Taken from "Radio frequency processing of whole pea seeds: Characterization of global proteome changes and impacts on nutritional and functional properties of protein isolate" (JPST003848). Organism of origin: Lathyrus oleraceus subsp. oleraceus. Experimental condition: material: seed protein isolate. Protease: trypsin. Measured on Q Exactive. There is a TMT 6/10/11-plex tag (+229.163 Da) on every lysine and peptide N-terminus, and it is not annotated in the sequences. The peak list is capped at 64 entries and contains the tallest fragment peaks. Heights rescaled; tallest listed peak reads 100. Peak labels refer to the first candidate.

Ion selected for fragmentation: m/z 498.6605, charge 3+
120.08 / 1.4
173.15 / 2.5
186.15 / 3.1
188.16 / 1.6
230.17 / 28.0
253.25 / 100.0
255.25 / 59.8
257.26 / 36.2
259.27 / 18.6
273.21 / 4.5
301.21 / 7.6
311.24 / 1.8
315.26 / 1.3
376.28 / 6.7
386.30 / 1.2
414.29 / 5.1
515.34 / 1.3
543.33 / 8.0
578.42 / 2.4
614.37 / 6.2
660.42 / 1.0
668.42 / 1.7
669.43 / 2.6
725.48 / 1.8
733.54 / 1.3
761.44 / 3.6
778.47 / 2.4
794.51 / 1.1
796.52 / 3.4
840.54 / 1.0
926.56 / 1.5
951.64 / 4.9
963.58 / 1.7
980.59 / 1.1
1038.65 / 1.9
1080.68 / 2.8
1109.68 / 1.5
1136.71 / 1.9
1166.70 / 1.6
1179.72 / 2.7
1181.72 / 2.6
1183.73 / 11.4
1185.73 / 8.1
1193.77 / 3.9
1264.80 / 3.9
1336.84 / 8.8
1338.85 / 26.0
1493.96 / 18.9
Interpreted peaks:
376.28 y1+ +K
733.54 y2+ +K
951.64 y4+ +AF
1080.68 y5+ +E
1193.77 y6+ +L
301.21 b1+ +A
414.29 b2+ +L
543.33 b3+ +E
614.37 b4+ +A
761.44 b5+ +F
273.21 a1+
386.30 a2+
515.34 a3+
1493.96 precursor+
120.08 immonium F
230.17 whole tag
Assignment: ALEAFKK (confidence 90%)
PTMs: only the fixed ones
Formula: C62[13C]12H123N12[15N]3O16
Monoisotopic mass: 1492.9586 Da
Error: +0.7 ppm
Cleavages seen: 6 of 6
Precursor neutral mass: 1492.960 Da
Residues whose order the peaks leave open: none